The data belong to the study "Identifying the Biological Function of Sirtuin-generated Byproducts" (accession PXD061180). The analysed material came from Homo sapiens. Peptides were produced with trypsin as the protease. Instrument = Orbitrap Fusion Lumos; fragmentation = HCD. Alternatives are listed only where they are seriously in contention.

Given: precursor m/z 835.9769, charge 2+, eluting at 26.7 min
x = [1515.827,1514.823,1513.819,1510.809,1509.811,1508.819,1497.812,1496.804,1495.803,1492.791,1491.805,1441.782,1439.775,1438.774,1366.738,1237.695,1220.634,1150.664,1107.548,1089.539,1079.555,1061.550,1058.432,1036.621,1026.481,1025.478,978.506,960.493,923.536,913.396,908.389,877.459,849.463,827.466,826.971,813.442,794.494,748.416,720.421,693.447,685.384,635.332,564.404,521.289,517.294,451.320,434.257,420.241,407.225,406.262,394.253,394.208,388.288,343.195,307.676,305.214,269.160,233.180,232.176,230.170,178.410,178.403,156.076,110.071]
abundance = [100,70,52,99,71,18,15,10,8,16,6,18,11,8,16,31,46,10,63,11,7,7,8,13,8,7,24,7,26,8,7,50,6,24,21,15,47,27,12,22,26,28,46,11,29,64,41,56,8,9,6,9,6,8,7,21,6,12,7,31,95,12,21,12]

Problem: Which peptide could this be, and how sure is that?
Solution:
1. (tmtpro)-ESNLETELK(tmtpro)	high

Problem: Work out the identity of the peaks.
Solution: y1 451.320, b7 1107.548, b5 877.459, y4 794.494, b8 1220.634, y2 564.404, b1 434.257, y8 1237.695, b3 635.332, b4 748.416, y5 923.536, b6 978.506, precursor-NH3(2+) 827.466, y3 693.447, precursor-H2O(2+) 826.971, whole tag 305.214, y6 1036.621, a4 720.421, b2 521.289, b7-H2O 1089.539, y7 1150.664, a1 406.262, b6-H2O 960.493, a7 1079.555, a5 849.463

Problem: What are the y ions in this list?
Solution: y1, y2, y3, y4, y5, y6, y7 and y8.